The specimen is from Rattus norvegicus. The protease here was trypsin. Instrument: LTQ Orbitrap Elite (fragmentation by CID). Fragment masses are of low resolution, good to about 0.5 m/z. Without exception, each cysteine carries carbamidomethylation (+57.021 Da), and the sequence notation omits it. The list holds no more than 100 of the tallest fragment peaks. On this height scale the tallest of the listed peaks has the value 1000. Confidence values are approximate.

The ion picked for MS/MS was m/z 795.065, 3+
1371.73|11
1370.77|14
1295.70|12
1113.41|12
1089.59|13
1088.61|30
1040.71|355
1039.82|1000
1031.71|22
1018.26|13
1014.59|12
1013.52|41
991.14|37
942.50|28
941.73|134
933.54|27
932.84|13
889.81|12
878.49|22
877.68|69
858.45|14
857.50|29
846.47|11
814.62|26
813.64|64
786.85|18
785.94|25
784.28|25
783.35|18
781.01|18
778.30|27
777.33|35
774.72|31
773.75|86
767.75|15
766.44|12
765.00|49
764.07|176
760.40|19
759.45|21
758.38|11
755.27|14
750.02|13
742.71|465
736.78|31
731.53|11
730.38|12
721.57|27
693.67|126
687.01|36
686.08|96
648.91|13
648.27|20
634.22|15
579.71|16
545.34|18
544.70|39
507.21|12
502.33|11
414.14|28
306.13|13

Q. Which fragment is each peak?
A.
544.70 → y10^2
648.27 → b12^2
686.08 → y13^2
693.67 → y19^3
742.71 → y20^3
764.07 → y14^2
813.64 → y15^2
857.50 → b8
858.45 → b8 M+1
877.68 → y16^2
941.73 → y17^2
991.14 → y18^2
1013.52 → b9
1014.59 → b9 M+1
1039.82 → y19^2
1088.61 → y10
1089.59 → y10 M+1

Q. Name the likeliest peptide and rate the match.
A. SAM[Oxidation]PVQQVRPGQPQEQSAVSSR
Probability: 99%

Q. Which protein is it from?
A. Protein transport protein SEC23 (Sec23b, A0A8I5ZKS5), residues 209 to 230 (other genes whose proteins hold it: 1).

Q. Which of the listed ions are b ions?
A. b8, b9 and b12.

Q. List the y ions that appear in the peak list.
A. y10, y13, y14, y15, y16, y17, y18, y19 and y20.